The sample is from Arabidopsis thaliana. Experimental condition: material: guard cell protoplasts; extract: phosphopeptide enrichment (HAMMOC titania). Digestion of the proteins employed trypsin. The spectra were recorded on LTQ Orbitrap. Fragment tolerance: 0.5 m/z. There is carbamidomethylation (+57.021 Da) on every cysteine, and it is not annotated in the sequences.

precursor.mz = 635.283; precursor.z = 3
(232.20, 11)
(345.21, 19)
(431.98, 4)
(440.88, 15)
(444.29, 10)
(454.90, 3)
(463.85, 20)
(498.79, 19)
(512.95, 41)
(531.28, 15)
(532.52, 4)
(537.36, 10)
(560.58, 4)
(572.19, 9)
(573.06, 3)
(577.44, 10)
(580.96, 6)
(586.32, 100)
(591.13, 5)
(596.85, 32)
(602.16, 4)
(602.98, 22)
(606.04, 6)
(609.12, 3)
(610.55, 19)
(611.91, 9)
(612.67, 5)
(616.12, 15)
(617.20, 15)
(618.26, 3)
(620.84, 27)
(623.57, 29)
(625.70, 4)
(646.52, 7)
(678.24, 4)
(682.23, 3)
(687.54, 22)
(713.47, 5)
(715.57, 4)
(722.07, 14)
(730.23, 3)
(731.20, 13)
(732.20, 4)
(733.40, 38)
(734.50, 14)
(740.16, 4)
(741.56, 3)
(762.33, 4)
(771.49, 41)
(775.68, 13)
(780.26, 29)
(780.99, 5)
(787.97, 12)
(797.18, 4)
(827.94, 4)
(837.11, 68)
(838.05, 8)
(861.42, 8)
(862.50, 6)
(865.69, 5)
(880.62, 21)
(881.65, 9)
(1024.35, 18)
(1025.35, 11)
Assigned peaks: 232.20 is y2, 345.21 is y3, 444.29 is y4, 531.28 is y5, 733.40 is y7, 440.88 is y8²⁺, 861.42 is b7, 1024.35 is b8, 512.95 is b8²⁺, 586.32 is b9²⁺, 687.54 is b11²⁺, 780.26 is b13²⁺, 837.11 is b14²⁺, 463.85 is b8-H3PO4²⁺, 537.36 is b9-H3PO4²⁺, 580.96 is b10-H3PO4²⁺, 620.84 is b10-H2O²⁺, 678.24 is b11-H2O²⁺, 771.49 is b13-H2O²⁺, 787.97 is b14-H3PO4²⁺, 731.20 is b12²⁺ or b13-H3PO4²⁺, 602.98 is parent-H3PO4³⁺, 734.50 is y7 iso1, 1025.35 is b8 iso1
First choice: RHLS(+79.97)DDGYFSDSVLGR
Confidence: 98%
Formula: C78H119N24O30P; Share of listed intensity explained: 64%; Bond coverage: 7 of 15; Precursor neutral mass: 1902.827 Da; Order taken from the database: R1-G7, S10-D11, G15-R16